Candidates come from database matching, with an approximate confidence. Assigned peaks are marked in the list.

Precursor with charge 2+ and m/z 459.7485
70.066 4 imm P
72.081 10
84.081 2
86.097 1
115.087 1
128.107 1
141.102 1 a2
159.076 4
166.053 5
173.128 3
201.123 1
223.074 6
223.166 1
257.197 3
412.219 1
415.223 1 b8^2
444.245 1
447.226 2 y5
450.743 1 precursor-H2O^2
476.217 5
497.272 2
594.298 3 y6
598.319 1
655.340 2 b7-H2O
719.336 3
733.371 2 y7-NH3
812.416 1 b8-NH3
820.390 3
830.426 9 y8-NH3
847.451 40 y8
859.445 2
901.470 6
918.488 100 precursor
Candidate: APRFGGSRA
Est. probability: 0.99
Formula: C39H63N15O11 | Theoretical neutral mass: 917.4831 Da | Error: -0.8 ppm | Share of listed intensity explained: 73% | Bonds covered: 4 of 8 | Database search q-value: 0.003 | Protein match: Probable ATP-dependent RNA helicase DDX5 (DDX5, P17844) | Location: 18-26 | Organism: Homo sapiens | Measured neutral mass: 917.482 Da

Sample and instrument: Species: Homo sapiens. Which protease was used? None; the peptides were measured undigested. These spectra were measured on orbitrap.